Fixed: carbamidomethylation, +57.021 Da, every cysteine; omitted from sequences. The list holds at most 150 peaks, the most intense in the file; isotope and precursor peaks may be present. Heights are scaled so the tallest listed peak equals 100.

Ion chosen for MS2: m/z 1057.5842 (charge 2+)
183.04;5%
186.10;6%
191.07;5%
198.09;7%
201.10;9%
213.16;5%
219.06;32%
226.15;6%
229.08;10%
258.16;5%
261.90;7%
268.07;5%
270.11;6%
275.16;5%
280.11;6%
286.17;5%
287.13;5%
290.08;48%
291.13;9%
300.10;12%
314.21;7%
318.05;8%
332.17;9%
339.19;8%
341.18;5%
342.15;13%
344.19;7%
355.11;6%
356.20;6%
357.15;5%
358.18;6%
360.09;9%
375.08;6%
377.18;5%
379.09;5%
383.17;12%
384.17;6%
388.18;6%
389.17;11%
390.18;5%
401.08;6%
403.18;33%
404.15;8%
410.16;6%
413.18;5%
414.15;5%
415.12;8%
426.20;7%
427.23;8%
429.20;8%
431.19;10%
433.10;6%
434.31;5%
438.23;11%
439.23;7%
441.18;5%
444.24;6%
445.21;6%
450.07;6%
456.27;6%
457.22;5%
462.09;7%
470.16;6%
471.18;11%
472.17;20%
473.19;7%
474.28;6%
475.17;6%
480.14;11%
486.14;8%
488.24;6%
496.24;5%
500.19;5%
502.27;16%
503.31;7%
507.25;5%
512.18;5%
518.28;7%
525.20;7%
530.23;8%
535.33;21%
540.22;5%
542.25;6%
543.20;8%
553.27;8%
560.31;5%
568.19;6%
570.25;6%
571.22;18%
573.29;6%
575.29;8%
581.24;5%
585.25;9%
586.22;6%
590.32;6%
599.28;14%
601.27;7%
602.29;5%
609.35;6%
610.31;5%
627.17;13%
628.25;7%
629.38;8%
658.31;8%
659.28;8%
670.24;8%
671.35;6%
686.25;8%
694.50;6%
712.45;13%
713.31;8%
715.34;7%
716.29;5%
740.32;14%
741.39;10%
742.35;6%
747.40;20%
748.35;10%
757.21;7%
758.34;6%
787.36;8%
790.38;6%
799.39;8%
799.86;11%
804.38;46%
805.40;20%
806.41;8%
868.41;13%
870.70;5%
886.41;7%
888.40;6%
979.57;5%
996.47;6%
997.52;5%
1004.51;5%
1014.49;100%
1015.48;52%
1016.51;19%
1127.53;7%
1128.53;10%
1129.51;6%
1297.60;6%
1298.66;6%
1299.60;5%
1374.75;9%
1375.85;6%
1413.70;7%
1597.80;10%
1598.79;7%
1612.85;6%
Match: M[Oxidation]AALVSLDGLIPLGPDFLQK, 99%
Elemental formula: C97H160N22O28S | Monoisotopic mass: 2113.1493 Da | Error: +2.1 ppm | Cleavages seen: 11 of 19 | Protein's organism: Trichodesmium erythraeum | Stretches of unproven order: M1-A2, S6-L10, P12-L13, P15-D16, Q19-K20
Assigned peaks: y2+ +QK = 275.16, y3+ +L = 388.18, y4+ +F = 535.33, y6+ +PD = 747.40, y7+ +G = 804.38, y9+ +PL = 1014.49, y10+ +I = 1127.53, y15+ = 1612.85, b2+ +M[Oxidation]A = 219.06, b3+ +A = 290.08, b4+ +L = 403.18, b5+ +V = 502.27, y2-NH3+ = 258.16, y4-NH3+ = 518.28, y7-NH3+ = 787.36, b2-H2O+ = 201.10, b6-H2O+ = 571.22, b8-H2O+ = 799.39, a2+ = 191.07, b4+ isotope = 404.15, b5+ isotope = 503.31, y6+ isotope = 748.35, y7+ isotope = 805.40, y9+ isotope = 1015.48

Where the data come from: Source species: Trichodesmium erythraeum IMS101. The sample: strain: IMS101. Proteolysis was carried out with trypsin. These spectra were measured on Orbitrap Fusion. Expect fragment mass errors of up to 0.5 m/z.